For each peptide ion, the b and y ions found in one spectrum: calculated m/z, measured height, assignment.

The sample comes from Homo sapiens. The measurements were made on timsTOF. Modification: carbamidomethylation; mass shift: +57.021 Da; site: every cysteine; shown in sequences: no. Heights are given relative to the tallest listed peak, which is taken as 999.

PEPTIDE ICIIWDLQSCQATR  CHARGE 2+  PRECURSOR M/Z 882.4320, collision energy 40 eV
274.122 328 b2
387.206 999 b3
475.262 522 y4
500.290 505 b4
635.293 278 y5
686.369 505 b5
722.325 516 y6
850.384 405 y7
914.480 205 b7
963.468 161 y8
1078.495 311 y9
1264.574 283 y10
1377.658 439 y11
1490.742 117 y12

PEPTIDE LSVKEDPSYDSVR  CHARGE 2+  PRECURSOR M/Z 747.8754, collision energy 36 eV
201.123 471 b2
361.219 999 y3
428.287 416 b4
476.246 583 y4
557.329 536 b5
639.310 616 y5
672.356 815 b6
823.394 416 y7
856.441 431 b8
938.421 352 y8
1019.504 567 b9
1067.464 296 y9
1134.531 431 b10
1195.559 440 y10
1381.659 392 y12

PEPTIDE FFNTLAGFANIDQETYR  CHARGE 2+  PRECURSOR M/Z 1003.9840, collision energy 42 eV
295.144 97 b2
338.182 105 y2
409.187 180 b3
439.230 168 y3
510.235 204 b4
568.273 178 y4
623.319 112 b5
694.356 115 b6
696.331 126 y5
751.377 87 b7
811.358 100 y6
898.446 999 b8
924.442 115 y7
969.483 215 b9
1038.485 204 y8
1083.526 65 b10
1109.522 227 y9
1196.610 112 b11
1256.591 73 y10
1311.637 73 b12
1313.612 138 y11
1384.649 133 y12
1497.733 53 y13
1598.781 191 y14

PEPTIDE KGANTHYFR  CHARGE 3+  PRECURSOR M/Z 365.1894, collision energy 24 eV
257.161 316 b3
311.658 699 y4++
322.187 311 y2
362.182 199 y5++
419.204 795 y6++
454.722 999 y7++
472.251 403 b5
483.233 545 y8++
485.251 652 y3
609.310 163 b6
622.310 642 y4
723.357 341 y5
837.400 255 y6

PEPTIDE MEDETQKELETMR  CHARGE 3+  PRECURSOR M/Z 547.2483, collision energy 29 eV
261.090 304 b2
376.117 223 b3
407.207 428 y3
453.739 512 y7++
496.205 391 b8++
505.160 168 b4
517.769 130 y8++
536.250 174 y4
568.292 410 y9++
606.208 84 b5
632.814 267 y10++
649.334 226 y5
690.327 388 y11++
734.266 115 b6
754.849 999 y12++
778.376 251 y6
906.471 273 y7
991.404 152 b8
1034.530 192 y8
1135.578 211 y9
1264.620 239 y10

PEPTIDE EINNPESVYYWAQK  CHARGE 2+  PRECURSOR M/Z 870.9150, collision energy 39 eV
243.134 391 b2
275.171 999 y2
346.208 557 y3
357.177 359 b3
471.220 993 b4
532.288 416 y4
568.273 679 b5
695.351 621 y5
697.315 333 b6
858.414 852 y6
957.483 205 y7
1044.515 346 y8
1173.557 493 y9
1270.610 717 y10
1384.653 320 y11

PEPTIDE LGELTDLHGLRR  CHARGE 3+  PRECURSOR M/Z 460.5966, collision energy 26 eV
376.238 227 y6++
484.275 496 y8++
501.326 162 y4
540.817 258 y9++
605.339 512 y10++
629.314 215 b6
633.849 999 y11++
638.385 146 y5
742.398 94 b7
751.469 141 y6
936.479 202 b9

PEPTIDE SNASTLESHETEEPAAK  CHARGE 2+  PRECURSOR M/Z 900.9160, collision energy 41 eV
289.187 999 y3
386.240 616 y4
461.199 866 b5
515.282 724 y5
574.283 475 b6
644.325 416 y6
703.326 733 b7
745.373 583 y7
790.358 907 b8
874.415 458 y8
927.417 475 b9
1011.474 400 y9
1098.506 341 y10
1227.549 533 y11
1340.633 524 y12
1415.592 266 b13
1654.719 433 b16